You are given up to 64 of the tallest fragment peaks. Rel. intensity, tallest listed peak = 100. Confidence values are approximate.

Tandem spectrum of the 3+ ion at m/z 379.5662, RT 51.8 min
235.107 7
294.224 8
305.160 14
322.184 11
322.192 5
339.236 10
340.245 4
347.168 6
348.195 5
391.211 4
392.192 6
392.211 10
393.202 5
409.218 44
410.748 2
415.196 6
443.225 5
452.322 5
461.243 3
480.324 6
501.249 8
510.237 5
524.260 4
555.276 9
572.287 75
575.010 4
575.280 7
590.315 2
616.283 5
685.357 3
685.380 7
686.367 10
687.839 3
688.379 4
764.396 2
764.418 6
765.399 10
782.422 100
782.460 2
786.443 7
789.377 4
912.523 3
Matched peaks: 322.18 y2+ +FR; 409.22 y3+ +S; 572.29 y4+ +Y; 685.36 y5+ +I; 782.42 y6+ +P; 452.32 b4+; 305.16 y2-NH3+; 391.21 y3-H2O+; 392.19 y3-NH3+; 764.42 y6-H2O+; 765.40 y6-NH3+; 235.11 SF internal; 339.24 LKP internal
Top candidate: ILKPIYSFR
Posterior probability: 0.99
Alternative assignments: nothing close
Chemical formula: C56H89N13O12; Share of listed intensity explained: 66%; Cleavages seen: 5 of 8; Species: Flavobacterium johnsoniae; Precursor neutral mass: 1135.677 Da

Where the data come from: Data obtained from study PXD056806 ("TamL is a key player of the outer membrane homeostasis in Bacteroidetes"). The sample material stems from Flavobacterium johnsoniae. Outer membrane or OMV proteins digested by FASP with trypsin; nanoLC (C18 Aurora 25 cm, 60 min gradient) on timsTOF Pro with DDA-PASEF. Experimental condition: medium: CYE medium. Proteolytic enzyme: trypsin. Analysis was carried out on timsTOF Pro.